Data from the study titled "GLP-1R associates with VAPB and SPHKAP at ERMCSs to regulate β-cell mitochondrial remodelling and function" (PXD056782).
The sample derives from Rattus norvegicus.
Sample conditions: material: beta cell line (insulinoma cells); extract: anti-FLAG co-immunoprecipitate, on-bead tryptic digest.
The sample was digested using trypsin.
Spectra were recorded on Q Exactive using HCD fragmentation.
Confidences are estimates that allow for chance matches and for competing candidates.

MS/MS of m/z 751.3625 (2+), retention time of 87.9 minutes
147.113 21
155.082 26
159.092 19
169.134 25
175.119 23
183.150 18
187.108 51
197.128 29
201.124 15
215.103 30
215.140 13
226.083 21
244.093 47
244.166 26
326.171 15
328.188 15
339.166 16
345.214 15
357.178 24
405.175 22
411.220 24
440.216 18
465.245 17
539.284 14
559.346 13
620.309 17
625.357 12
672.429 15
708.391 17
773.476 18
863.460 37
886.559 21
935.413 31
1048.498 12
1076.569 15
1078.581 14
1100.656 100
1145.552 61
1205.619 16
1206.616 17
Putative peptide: QDLPLAEDLDNMK [very high, 99%]
Modifications: none
Molecular formula: C63H104N16O24S
Theoretical neutral mass: 1500.7130 Da
Share of listed intensity explained: 28%
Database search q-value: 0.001
From protein: Voltage-dependent P/Q-type calcium channel subunit alpha-1A (Cacna1a, P54282)
Residues: 1015-1027
Protein's organism: Rattus norvegicus
Measured neutral mass: 1500.710 Da
Fragment ions: y10 at 1145.552 | b2 at 244.093 | y8 at 935.413 | b3 at 357.178 | b2-H2O at 226.083 | y1 at 147.113 | y5 at 620.309 | b3-H2O at 339.166 | internal DLP at 326.171 | y9 at 1048.498